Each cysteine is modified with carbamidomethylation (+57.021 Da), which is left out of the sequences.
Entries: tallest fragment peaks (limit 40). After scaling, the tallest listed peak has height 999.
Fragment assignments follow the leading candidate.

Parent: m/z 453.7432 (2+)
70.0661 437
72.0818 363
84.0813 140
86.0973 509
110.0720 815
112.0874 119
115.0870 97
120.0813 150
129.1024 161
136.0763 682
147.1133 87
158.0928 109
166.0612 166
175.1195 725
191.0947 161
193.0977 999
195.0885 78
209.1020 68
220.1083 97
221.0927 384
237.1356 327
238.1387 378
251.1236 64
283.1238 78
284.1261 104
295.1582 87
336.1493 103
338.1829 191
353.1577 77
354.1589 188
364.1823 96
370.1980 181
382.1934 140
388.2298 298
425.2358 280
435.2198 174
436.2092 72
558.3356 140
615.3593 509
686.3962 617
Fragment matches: 193.0977 a2, 175.1195 y1, 136.0763 imm. Y, 686.3962 y8, 86.0973 imm. L/I, 615.3593 y7, 221.0927 b2, 388.2298 y4, 425.2358 y9++, 558.3356 y6, 112.0874 imm. R-NH3, 158.0928 y1-NH3
Hits:
* GYAGGIAAAR - secure, 99%
Monoisotopic mass: 905.4719 Da; Precursor error: -0.1 ppm; Share of listed intensity explained: 51%; Protein match: beta-N-acetylhexosaminidase (exo I2, A0ABY3Z5X8); Species: Streptomyces rimosus; Measured neutral mass: 905.472 Da; Residues the ladder does not order: G5-I6

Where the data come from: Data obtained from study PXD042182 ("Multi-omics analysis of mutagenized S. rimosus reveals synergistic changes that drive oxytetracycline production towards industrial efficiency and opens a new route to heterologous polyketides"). Sample origin: Streptomyces rimosus subsp. rimosus. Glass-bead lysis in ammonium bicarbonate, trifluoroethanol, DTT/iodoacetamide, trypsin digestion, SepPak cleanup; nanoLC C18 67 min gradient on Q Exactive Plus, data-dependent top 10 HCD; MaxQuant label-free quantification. Peptides were produced with trypsin as the protease. These are deconvoluted peaks, so an ion of higher charge, the precursor included, can appear at its 1+ m/z.